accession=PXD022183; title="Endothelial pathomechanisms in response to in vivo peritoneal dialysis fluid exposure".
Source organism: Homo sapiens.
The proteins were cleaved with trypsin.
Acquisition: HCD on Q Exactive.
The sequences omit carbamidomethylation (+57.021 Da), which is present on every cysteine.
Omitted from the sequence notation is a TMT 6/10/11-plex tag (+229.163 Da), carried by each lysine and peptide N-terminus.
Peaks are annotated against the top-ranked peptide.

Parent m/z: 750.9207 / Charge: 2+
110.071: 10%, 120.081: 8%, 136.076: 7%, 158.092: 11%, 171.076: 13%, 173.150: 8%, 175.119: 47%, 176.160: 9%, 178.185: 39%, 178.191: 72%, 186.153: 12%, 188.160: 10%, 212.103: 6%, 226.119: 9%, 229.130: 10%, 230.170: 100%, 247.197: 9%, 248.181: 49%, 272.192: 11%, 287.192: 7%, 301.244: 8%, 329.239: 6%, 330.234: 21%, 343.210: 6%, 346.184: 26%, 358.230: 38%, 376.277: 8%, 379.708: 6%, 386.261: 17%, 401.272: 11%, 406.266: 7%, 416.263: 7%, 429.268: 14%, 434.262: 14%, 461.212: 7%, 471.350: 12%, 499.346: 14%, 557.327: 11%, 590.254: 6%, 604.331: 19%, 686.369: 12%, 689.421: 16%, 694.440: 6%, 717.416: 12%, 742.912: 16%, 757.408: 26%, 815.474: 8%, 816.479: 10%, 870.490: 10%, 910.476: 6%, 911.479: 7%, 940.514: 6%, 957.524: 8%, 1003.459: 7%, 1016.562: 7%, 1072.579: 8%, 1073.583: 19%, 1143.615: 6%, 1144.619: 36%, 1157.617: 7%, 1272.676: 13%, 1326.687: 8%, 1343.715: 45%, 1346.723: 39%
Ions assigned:
- 230.17: cleaved tag
- 175.12: y1
- 358.23: b1
- 757.41: b6
- 330.23: a1
- 429.27: b2
- 686.37: b5
- 401.27: a2
- 557.33: b4
- 158.09: y1-NH3
- 229.13: y2-NH3
- 870.49: b7
- 1072.58: y11
- 957.52: b8
- 815.47: y8
- 416.26: y4
- 1143.62: y12
First choice: QAGAEALSQAVAR
Confidence: confident, 99%
Mods: only the fixed ones
Explained intensity: 33%
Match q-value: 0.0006
Protein: Stalled ribosome sensor GCN1 (GCN1, Q92616)
Protein positions: 1177-1189
Order not fixed by the main ion series: G3-A4, A10-A12